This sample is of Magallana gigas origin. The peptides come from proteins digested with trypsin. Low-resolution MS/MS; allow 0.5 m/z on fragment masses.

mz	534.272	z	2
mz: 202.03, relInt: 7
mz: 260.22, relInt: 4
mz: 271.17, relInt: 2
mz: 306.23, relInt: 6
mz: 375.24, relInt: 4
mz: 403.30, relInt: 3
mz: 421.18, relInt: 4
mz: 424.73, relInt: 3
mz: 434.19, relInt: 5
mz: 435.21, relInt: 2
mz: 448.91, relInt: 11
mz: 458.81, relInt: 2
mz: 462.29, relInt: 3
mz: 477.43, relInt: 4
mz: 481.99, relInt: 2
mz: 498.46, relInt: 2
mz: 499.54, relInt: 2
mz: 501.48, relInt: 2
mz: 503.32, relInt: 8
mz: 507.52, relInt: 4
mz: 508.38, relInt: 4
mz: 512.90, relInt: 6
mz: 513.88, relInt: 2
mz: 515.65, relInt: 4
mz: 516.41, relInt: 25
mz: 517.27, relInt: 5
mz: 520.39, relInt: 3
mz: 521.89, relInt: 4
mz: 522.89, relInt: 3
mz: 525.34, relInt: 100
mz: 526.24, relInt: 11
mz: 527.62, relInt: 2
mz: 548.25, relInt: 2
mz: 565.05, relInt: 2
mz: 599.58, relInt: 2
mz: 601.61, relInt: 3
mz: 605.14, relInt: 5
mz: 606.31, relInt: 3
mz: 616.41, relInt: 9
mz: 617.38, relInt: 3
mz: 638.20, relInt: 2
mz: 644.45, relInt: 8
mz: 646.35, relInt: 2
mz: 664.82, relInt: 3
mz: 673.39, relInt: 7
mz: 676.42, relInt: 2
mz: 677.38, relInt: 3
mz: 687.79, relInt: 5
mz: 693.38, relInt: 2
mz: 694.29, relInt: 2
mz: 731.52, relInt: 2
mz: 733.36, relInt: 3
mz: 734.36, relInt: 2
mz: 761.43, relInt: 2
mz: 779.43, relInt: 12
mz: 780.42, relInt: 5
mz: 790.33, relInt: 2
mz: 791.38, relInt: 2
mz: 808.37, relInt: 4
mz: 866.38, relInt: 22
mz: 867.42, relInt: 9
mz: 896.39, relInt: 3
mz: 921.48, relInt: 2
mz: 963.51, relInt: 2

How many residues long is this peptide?
9 amino acid residues.

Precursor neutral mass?
The m/z less the proton mass (1.00728), all multiplied by 2, is 1066.529 Da.

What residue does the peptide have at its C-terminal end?
K, lysine.

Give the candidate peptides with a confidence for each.
NSSYLQDLK [99%]

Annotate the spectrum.
b2 at 202.03, y2 at 260.22, y3 at 375.24, b4-H2O at 434.19, y4 at 503.32, prec-H2O++ at 525.34, b5-NH3 at 548.25, y5 at 616.41, y5 M+1 at 617.38, b6 at 693.38, y6 at 779.43, b7-NH3 at 791.38, b7 at 808.37, y7 at 866.38, y7 M+1 at 867.42, b8 at 921.48

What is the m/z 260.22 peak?
What appears at m/z 260.22 is y2, namely the last 2 residues (LK), charge 1+.